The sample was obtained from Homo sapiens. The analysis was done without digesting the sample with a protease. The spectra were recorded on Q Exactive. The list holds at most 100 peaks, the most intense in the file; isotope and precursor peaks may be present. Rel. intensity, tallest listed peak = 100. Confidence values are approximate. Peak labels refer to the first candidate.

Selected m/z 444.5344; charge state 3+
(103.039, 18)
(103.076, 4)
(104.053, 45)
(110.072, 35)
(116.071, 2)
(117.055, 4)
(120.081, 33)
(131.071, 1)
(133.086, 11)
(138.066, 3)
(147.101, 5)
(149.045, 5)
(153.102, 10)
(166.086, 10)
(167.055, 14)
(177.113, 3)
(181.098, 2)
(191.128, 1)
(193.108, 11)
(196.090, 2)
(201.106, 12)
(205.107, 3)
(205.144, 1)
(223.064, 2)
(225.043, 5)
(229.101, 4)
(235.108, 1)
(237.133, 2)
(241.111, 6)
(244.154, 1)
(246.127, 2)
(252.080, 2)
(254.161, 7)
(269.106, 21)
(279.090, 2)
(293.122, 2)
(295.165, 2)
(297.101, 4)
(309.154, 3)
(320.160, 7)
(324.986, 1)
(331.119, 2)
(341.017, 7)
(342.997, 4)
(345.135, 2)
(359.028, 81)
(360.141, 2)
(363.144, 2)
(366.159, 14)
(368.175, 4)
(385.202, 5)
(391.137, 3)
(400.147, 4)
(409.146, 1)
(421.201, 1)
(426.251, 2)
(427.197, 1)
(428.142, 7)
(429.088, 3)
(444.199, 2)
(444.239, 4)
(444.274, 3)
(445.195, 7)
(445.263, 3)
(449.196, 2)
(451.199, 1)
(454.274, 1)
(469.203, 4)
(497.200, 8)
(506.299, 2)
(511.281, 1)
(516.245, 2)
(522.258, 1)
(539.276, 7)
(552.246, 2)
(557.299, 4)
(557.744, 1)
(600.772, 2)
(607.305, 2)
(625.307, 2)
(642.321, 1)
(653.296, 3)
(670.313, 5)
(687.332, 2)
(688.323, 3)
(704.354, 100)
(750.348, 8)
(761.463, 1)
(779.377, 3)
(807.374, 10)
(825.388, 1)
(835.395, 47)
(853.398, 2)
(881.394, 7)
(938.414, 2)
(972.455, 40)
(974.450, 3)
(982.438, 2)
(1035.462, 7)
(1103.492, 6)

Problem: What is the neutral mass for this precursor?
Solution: 1330.581 Da. Working: subtract the proton mass 1.00728 from the m/z, then multiply by 3.

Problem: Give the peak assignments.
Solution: immonium M at 104.053 | immonium H at 110.072 | immonium F at 120.081 | y1 at 166.086 | a2 at 201.106 | b2 at 229.101 | internal MH-CO at 241.111 | internal PR at 254.161 | internal MH at 269.106 | y3 at 320.160 | b3 at 360.141 | internal PMH at 366.159 | internal MPR at 385.202 | internal MHM at 400.147 | y4 at 451.199 | a4 at 469.203 | b4 at 497.200 | internal MPRM at 516.245 | internal HMPR at 522.258 | internal PRMPG at 539.276 | y9 2+ at 552.246 | y10 2+ at 600.772 | y5 at 607.305 | y6-NH3 at 687.332 | y6 at 704.354 | internal PMHMPR at 750.348 | y7 at 835.395 | a7 at 853.398 | b7 at 881.394 | y8 at 972.455 | y9 at 1103.492

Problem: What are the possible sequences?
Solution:
1) MPMHMPRMPGF [secure]

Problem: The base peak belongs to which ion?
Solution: You are looking at y6 at m/z 704.354, which corresponds to the last 6 residues (PRMPGF), charge 1+.

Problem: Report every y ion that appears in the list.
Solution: y1, y3, y4, y5, y6, y7, y8, y9 and y10.

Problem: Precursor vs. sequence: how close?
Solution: The expected m/z is 444.5342, making the error +0.5 ppm.

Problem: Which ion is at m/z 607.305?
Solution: m/z 607.305 is y5: the last 5 residues (RMPGF), charge 1+.